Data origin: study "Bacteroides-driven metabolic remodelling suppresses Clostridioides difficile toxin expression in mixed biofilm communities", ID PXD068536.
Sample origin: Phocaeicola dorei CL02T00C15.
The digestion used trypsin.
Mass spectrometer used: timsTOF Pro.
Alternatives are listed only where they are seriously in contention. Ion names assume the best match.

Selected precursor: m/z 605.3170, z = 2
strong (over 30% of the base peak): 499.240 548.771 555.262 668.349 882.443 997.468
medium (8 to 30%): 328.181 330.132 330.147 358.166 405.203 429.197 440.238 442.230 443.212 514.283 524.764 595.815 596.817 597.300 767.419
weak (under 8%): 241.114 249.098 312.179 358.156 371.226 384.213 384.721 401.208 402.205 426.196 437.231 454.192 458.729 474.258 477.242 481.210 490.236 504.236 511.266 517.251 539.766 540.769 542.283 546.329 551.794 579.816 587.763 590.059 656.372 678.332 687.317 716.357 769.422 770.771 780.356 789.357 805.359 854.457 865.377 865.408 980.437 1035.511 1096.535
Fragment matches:
312.179 y2
440.238 y3
555.262 y4
668.349 y5
767.419 y6
384.213 y6(2+)
882.443 y7
997.468 y8
499.240 y8(2+)
1096.535 y9
548.771 y9(2+)
328.181 b3
443.212 b4
542.283 b5
1035.511 b9
865.408 y7-NH3
980.437 y8-NH3
490.236 y8-H2O(2+)
539.766 y9-H2O(2+)
514.283 a5
330.132 int. VDD
429.197 int. VDDV
Sequence: IVDDVLDQHR - 99%
Mods: none | Explained intensity: 66% | Bond coverage: 9 of 9 | Neutral mass: 1208.619 Da